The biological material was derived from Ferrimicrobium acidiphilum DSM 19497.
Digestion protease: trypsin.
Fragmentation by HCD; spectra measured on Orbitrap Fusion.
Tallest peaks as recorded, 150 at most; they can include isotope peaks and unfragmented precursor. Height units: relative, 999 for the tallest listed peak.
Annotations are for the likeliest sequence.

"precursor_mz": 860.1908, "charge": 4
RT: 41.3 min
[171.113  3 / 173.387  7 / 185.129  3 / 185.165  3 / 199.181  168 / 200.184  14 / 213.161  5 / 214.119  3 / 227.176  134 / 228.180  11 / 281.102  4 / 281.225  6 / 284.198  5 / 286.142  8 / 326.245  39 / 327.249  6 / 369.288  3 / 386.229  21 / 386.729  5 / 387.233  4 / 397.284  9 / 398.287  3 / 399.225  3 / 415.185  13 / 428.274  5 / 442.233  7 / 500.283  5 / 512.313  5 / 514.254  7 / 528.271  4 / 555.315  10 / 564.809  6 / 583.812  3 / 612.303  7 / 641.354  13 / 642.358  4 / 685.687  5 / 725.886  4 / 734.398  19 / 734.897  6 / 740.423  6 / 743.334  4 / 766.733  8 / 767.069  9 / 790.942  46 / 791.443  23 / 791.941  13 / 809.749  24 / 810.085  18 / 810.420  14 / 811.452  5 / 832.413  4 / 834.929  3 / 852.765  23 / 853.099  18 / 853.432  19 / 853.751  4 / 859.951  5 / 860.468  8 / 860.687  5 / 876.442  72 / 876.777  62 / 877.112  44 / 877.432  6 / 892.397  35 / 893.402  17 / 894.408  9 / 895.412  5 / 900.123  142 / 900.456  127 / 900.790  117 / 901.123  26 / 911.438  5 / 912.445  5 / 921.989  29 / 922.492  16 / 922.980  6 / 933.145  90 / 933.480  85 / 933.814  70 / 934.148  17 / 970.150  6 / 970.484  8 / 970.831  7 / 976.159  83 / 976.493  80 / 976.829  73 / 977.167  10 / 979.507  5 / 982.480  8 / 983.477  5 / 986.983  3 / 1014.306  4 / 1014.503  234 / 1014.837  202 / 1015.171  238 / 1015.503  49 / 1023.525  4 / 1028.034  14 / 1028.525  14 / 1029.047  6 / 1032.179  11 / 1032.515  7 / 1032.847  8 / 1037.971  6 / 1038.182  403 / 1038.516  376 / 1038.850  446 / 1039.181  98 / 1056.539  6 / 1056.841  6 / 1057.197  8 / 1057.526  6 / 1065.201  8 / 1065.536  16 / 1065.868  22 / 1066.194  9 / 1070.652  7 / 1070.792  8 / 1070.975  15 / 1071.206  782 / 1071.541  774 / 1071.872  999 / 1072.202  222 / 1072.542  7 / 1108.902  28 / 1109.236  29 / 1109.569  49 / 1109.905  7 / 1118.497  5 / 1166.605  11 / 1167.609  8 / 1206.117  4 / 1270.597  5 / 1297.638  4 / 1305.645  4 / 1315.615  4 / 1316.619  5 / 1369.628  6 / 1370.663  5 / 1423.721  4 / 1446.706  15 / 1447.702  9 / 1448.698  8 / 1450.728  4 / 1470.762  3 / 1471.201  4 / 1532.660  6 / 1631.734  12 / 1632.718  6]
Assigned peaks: 428.274 y3 +RPR; 386.229 y6++ +LTE; 500.283 y8++ +LD; 564.809 y9++ +E; 734.398 y12++ +PIE; 790.942 y13++ +L; 921.989 y15++ +FD; 979.507 y16++ +D; 1028.034 y17++ +P; 685.687 y17+++; 766.733 y19+++ +RS; 809.749 y20+++ +E; 852.765 y21+++ +E; 876.442 y22+++ +A; 900.123 y23+++ +A; 933.145 y24+++ +V; 976.159 y25+++ +E; 1014.503 y26+++ +D; 1038.182 y27+++ +A; 1071.206 y28+++ +V; 1108.902 y29+++ +I; 227.176 b2 +LI; 326.245 b3 +V; 397.284 b4 +A; 512.313 b5 +D; 641.354 b6 +E; 740.423 b7 +V; 725.886 y12-NH3++; 1305.645 y22-NH3++; 199.181 a2; 369.288 a4; 171.113 internal VA; 185.165 internal IV-CO; 213.161 internal IV; 284.198 internal IVA; 286.142 internal VAD; 399.225 internal IVAD; 415.185 internal VADE; 200.184 a2 isotope; 228.180 b2 isotope; 327.249 b3 isotope; 386.729 y6++ isotope; 387.233 y6++ 2nd isotope; 398.287 b4 isotope; 642.358 b6 isotope; 734.897 y12++ isotope; 767.069 y19+++ isotope; 791.443 y13++ isotope; 791.941 y13++ 2nd isotope; 810.085 y20+++ isotope; 810.420 y20+++ 2nd isotope; 853.099 y21+++ isotope; 853.432 y21+++ 2nd isotope; 876.777 y22+++ isotope; 877.112 y22+++ 2nd isotope; 900.456 y23+++ isotope; 900.790 y23+++ 2nd isotope; 901.123 y23+++ 3rd isotope; 922.492 y15++ isotope; 933.480 y24+++ isotope; 933.814 y24+++ 2nd isotope; 934.148 y24+++ 3rd isotope; 976.493 y25+++ isotope; 976.829 y25+++ 2nd isotope; 977.167 y25+++ 3rd isotope; 1014.837 y26+++ isotope; 1015.171 y26+++ 2nd isotope; 1015.503 y26+++ 3rd isotope; 1038.516 y27+++ isotope; 1038.850 y27+++ 2nd isotope; 1039.181 y27+++ 3rd isotope; 1071.541 y28+++ isotope; 1071.872 y28+++ 2nd isotope; 1072.202 y28+++ 3rd isotope; 1109.236 y29+++ isotope; 1109.569 y29+++ 2nd isotope; 1109.905 y29+++ 3rd isotope
Sequence: LIVADEVAAEERSPDFDLPIEELDLTERPR - firm, 99%
Mods: none; Formula: C150H241N39O53; Calculated mass: 3436.7362 Da; Share of listed intensity explained: 93%; Bond coverage: 20 of 29; Taxon: Ferrimicrobium acidiphilum; Stretches of unproven order: R12-S13, F16-D17, P19-E21, L23-D24, L25-E27, R28-R30